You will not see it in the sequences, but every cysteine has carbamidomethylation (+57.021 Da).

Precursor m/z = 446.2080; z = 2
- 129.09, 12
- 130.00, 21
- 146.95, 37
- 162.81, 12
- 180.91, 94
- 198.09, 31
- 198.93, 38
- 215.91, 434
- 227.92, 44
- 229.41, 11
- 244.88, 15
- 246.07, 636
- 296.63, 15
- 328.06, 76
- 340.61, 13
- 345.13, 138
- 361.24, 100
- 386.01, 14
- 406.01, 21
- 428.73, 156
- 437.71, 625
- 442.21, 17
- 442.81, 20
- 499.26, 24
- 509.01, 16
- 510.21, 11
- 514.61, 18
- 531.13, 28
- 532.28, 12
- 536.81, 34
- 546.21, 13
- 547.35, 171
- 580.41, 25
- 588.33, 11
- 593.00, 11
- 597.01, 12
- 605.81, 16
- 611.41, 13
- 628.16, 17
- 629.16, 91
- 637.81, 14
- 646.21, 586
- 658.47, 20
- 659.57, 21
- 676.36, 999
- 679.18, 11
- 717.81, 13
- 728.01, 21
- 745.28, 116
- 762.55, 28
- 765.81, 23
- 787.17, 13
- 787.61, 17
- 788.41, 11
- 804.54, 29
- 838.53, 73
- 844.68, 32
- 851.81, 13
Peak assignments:
130.00: y1-NH3
146.95: y1
198.09: b2-H2O
198.93: b2-NH3
215.91: b2
246.07: y2
328.06: b3-NH3
345.13: b3
361.24: y3
531.13: b4
532.28: b4 13C
547.35: y4
629.16: b5-NH3
646.21: b5
658.47: y5-H2O
676.36: y5
745.28: b6
804.54: y6
Leading candidate: SQEWDVK
Conf.: confident
PTMs: none; Formula: C39H58N10O14; Precursor error: -13.4 ppm; Share of listed intensity explained: 69%; Bond coverage: 6 of 6; Species: Desulfonema magnum; Observed mass: 890.401 Da; Residues whose order the peaks leave open: none

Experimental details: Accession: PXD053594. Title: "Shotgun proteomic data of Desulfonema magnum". The sample comes from Desulfonema magnum str. Montpellier. Sample details: material: cells; medium: propionate; extract: whole-cell lysate, in-solution tryptic digest (shotgun). Protein digestion was performed with trypsin. Analysis was carried out on Bruker Daltonics amaZon series. The fragment scans are low resolution (about ±0.5 m/z).